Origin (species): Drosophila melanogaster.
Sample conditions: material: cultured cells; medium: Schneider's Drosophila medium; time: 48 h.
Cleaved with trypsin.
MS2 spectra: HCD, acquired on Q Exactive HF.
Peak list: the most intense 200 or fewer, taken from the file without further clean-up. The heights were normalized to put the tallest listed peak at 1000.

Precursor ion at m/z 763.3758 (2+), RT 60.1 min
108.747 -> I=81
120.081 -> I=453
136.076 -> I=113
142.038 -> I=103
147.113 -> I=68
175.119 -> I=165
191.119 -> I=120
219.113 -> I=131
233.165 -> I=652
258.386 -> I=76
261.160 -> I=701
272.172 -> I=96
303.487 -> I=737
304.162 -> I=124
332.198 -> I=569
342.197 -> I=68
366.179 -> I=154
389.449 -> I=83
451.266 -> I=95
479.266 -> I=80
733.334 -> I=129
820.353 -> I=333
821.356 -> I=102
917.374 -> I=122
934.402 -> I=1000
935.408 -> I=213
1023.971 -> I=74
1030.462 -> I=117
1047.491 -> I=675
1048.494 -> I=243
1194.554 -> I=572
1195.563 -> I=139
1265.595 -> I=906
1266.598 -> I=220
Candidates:
1. LFAFLNSNWEER (confident)
Elemental formula: C71H100N18O20
Explained intensity: 83%
Cleavages seen: 8 of 11
Protein match: LD02979p (RanBP3, Q9VCI7)
Neutral mass: 1524.737 Da
Residues the ladder does not order: L1-F2, N8-E10
Peaks accounted for:
y1: 175.119
y2: 304.162
y5: 733.334
y6: 820.353
y7: 934.402
y8: 1047.491
y9: 1194.554
y10: 1265.595
b2: 261.160
b3: 332.198
b4: 479.266
y7-NH3: 917.374
y8-NH3: 1030.462
a2: 233.165
internal FA-CO: 191.119
internal FA: 219.113
internal FAF: 366.179
immonium F: 120.081
y6 isotope: 821.356
y7 isotope: 935.408
y8 isotope: 1048.494
y9 isotope: 1195.563
y10 isotope: 1266.598